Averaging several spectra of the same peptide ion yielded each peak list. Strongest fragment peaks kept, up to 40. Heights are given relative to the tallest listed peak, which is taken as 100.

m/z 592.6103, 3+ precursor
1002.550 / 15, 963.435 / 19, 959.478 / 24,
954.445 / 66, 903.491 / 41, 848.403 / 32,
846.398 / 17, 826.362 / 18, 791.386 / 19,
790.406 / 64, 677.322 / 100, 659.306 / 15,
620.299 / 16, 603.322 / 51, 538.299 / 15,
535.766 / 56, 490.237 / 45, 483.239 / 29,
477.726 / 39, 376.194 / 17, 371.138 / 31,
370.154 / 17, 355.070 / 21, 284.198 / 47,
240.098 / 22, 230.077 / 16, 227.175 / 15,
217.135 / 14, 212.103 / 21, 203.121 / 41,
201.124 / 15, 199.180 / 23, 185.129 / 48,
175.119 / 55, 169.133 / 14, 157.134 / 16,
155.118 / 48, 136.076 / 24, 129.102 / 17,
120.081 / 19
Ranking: {"QQMLPNTN[Deamidated]GGMLNSNR": "highly likely"}
Molecular formula: C70H118N24O26S2
Explained intensity: 29%
Protein match: Uncharacterized protein YhhA (yhhA, P0ADX7)
Location: 93-108
Organism: Escherichia coli
Fragment assignments: 175.119: y1, 376.194: y3, 490.237: y4, 603.322: y5, 791.386: y7, 848.403: y8, 963.435: y9, 240.098: b2-NH3, 370.154: b3-H2O, 371.138: b3-NH3, 483.239: b4-H2O, 230.077: N[Deamidated]GG internal

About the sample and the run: Sample source (organism): Escherichia coli. How were the ions fragmented? By HCD.